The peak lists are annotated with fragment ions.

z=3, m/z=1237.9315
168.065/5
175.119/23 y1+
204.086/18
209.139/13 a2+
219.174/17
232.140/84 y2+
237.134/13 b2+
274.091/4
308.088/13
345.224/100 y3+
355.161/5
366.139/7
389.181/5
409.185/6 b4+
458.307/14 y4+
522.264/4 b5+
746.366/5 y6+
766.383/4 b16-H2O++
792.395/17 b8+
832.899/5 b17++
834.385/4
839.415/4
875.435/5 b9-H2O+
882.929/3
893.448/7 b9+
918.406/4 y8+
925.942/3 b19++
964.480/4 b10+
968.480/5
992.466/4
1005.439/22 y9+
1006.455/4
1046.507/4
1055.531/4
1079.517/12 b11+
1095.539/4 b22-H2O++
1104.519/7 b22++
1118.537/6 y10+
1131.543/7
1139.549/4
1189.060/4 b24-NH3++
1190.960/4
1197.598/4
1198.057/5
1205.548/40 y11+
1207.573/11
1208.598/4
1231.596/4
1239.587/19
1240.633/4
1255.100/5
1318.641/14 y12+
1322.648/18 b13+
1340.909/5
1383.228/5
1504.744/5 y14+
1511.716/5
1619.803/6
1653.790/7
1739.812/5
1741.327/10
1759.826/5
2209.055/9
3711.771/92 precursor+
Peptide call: HVGDLGNVTADKDGVADVSIEDSVISLSGDHC(triox)IIGR
Confidence in the match: 85%
Mods: trioxidation on C32
Theoretical neutral mass: 3710.7694 Da
Share of listed intensity explained: 70%
Bonds covered: 21 of 35
Protein match: Superoxide dismutase [Cu-Zn] (SOD1, P00441)
Protein positions: 81-116
Order taken from the database: H1-V2, G3-D4, G6-V8, K12-D13, G14-D17, V18-S19, I20-D22, S23-V24, G29-D30, H31-C32

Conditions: The origin of the sample is Homo sapiens. The digesting enzyme was trypsin. Acquisition was done on Q Exactive.